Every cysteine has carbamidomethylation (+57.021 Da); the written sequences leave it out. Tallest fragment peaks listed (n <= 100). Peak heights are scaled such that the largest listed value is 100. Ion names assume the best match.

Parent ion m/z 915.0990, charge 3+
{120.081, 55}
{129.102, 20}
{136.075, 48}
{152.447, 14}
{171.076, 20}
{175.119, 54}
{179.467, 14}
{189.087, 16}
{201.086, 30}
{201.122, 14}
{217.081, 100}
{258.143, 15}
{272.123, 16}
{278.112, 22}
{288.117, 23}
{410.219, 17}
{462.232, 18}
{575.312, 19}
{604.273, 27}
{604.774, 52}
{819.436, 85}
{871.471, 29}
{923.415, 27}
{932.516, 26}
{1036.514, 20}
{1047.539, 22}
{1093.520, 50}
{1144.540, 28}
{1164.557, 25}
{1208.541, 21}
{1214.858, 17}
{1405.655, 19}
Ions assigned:
b2: 217.08
y7: 819.44
F immonium: 120.08
y1: 175.12
int(AE): 201.09
y8: 932.52
b3: 288.12
y9: 1047.54
y12: 1405.66
y5: 575.31
y4: 462.23
y7^2: 410.22
a2: 189.09
int(AEA): 272.12
Proposed peptide: TDAEAANLITSNHDENDIPFLTGER [90%]
Modified residues: none
Molecular formula: C115H179N33O45
Precursor mass error: +0.7 ppm
Intensity explained: 52%
Bonds covered: 9 of 24
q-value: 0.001
Measured neutral mass: 2742.275 Da
Order not shown by the fragments: T1-D2, E4-H13, D14-N16, P19-F20, T22-E24

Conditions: Proteins were digested with trypsin. Instrument for these spectra: Q Exactive HF.